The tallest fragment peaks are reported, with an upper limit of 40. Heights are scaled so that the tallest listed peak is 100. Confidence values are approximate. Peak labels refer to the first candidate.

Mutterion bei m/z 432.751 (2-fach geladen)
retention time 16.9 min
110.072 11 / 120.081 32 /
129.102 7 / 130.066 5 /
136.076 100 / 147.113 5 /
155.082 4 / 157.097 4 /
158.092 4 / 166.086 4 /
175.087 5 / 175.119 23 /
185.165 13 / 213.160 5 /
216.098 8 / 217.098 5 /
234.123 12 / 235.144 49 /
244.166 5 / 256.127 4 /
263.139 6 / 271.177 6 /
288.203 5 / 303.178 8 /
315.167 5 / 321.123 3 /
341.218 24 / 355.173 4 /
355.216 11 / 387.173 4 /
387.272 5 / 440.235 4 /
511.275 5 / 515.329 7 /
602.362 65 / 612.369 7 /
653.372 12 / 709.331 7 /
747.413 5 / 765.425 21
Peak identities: 136.08 Y immonium | 158.09 y1-17 | 175.12 y1 | 185.17 internal VL-28 | 213.16 internal VL | 216.10 internal SQ | 235.14 a2 | 263.14 b2 | 271.18 y2-17 | 288.20 y2 | 315.17 internal SQV | 341.22 internal QVL | 387.27 y3 | 515.33 y4 | 602.36 y5 | 747.41 y6-18 | 765.43 y6
Best match: VYSQVLR
ID confidence: 99%
PTMs: none
Elemental formula: C39H65N11O11
Theoretical neutral mass: 863.4865 Da
Residues whose order the peaks leave open: none

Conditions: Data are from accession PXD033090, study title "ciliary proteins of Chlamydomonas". This sample is of Chlamydomonas reinhardtii origin. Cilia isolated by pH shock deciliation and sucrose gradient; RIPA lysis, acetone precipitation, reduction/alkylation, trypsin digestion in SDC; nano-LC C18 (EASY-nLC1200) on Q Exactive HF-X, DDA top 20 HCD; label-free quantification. Protein cleavage by trypsin. Fragmentation was carried out by HCD.